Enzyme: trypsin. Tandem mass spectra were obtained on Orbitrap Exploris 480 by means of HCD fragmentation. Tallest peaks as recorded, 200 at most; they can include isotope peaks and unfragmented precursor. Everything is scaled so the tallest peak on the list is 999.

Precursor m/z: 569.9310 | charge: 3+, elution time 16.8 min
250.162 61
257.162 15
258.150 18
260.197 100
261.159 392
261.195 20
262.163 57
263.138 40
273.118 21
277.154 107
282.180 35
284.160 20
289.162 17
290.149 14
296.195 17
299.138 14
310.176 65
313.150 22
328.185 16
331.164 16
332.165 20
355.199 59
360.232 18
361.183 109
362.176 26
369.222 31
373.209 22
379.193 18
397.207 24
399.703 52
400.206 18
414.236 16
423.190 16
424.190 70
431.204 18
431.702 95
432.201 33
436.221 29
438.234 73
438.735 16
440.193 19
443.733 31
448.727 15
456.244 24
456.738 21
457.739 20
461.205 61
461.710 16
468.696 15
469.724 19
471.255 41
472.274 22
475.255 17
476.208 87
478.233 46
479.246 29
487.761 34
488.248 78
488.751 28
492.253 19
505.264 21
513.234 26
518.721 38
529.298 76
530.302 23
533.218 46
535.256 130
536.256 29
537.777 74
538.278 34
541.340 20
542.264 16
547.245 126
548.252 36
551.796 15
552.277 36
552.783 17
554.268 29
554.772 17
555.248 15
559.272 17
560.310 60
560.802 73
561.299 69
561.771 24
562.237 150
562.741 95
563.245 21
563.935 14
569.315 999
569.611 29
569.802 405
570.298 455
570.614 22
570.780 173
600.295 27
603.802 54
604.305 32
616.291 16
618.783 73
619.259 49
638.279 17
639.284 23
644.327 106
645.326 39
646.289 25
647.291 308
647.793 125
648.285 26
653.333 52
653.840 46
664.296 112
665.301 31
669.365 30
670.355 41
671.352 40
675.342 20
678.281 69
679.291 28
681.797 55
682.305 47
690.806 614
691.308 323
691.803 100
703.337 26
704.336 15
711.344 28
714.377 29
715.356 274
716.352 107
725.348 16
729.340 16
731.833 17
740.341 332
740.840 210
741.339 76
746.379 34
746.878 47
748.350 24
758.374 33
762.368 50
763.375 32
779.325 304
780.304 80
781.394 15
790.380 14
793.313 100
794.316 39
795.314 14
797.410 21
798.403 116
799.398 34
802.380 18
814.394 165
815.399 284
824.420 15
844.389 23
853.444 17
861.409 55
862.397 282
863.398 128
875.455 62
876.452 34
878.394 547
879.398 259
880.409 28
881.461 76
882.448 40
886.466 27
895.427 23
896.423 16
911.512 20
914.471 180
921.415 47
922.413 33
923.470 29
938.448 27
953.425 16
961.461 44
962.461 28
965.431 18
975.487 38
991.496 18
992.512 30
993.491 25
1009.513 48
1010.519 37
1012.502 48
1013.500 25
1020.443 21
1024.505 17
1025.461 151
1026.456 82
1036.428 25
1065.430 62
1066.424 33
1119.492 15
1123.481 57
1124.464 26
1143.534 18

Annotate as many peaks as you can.
273.118 y2-NH3, 290.149 y2, 310.176 b3-H2O, 328.185 b3, 361.183 y3, 397.207 b4-H2O, 461.205 y8 2+, 461.710 y8 2+ M+1, 476.208 y4, 518.721 y9 2+, 547.245 y5, 548.252 y5 M+1, 562.237 y10 2+, 562.741 y10 2+ M+1, 563.245 y10 2+ M+2, 563.935 precursor-H2O 3+, 618.783 y11 2+, 638.279 y12-H2O 2+, 647.291 y12 2+, 647.793 y12 2+ M+1, 678.281 y6, 681.797 y13-H2O 2+, 682.305 y13-H2O 2+ M+1, 690.806 y13 2+, 691.308 y13 2+ M+1, 731.833 y14-NH3 2+, 740.341 y14 2+, 740.840 y14 2+ M+1, 741.339 y14 2+ M+2, 793.313 y7, 794.316 y7 M+1, 795.314 y7 M+2, 921.415 y8, 922.413 y8 M+1, 1012.502 b10-H2O, 1013.500 b10-H2O M+1, 1036.428 y9, 1123.481 y10, 1143.534 b11-H2O

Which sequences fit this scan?
EVVSGLSDKDMADADR
Probability: 99%
Probably mixed in: LLVGSSNTPPR [z=2] - 369.222 y3, 758.374 y7, 815.399 y8, 914.471 y9